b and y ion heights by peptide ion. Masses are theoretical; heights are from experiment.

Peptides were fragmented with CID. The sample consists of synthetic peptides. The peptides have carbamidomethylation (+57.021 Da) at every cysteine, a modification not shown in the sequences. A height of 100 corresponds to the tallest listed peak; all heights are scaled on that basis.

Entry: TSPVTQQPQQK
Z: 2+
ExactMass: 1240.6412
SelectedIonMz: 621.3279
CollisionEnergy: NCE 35
mz_array: [385.208,486.256,500.283,527.288,570.804,614.314,628.341,742.373,756.400,857.448,1053.569,1095.543]
intensity_array: [2,1,15,100,2,2,2,8,3,7,3,2]
assignment: ["b4","b5","y4","y9 2+","y10 2+","b6","y5","b7","y6","y7","y9","b10"]

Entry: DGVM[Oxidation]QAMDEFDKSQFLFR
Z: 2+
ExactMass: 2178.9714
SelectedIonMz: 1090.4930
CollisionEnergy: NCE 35
mz_array: [435.271,582.340,618.255,710.398,749.296,797.430,864.323,873.361,881.417,925.525,954.935,993.365,1032.979,1040.552,1187.621,1255.461,1316.663,1431.690,1562.731,1633.768]
intensity_array: [8,8,4,8,4,28,8,8,8,48,40,8,100,16,16,8,32,20,16,12]
assignment: ["y3","y4","b6","y5","b7","y6","b8","b15 2+","y14 2+","y7","y15 2+","b9","y17 2+","y8","y9","b11","y10","y11","y12","y13"]

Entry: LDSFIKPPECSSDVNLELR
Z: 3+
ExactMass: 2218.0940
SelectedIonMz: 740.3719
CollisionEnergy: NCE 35
mz_array: [229.118,288.203,316.150,372.224,417.246,463.219,514.277,516.770,530.330,576.303,594.292,596.785,637.808,644.373,661.306,681.324,704.398,709.833,758.359,788.372,822.406,845.393,858.468,878.949,898.503,901.935,945.500,952.483,966.456,995.999,1022.998,1027.546,1032.532,1053.512,1187.577,1192.563]
intensity_array: [5,6,4,1,19,7,3,2,8,15,4,9,3,24,6,2,15,4,43,3,87,4,12,81,1,4,14,30,4,100,2,6,9,15,1,1]
assignment: ["b2","y2","b3","y6 2+","y3","b4","b9 2+","y9 2+","y4","b5","b10 2+","y10 2+","b11 2+","y5","y11 2+","b12 2+","b6","y12 2+","y13 2+","b14 2+","y14 2+","b15 2+","y7","y15 2+","b8","b16 2+","y8","y16 2+","b17 2+","y17 2+","b18 2+","b9","y9","y18 2+","b10","y10"]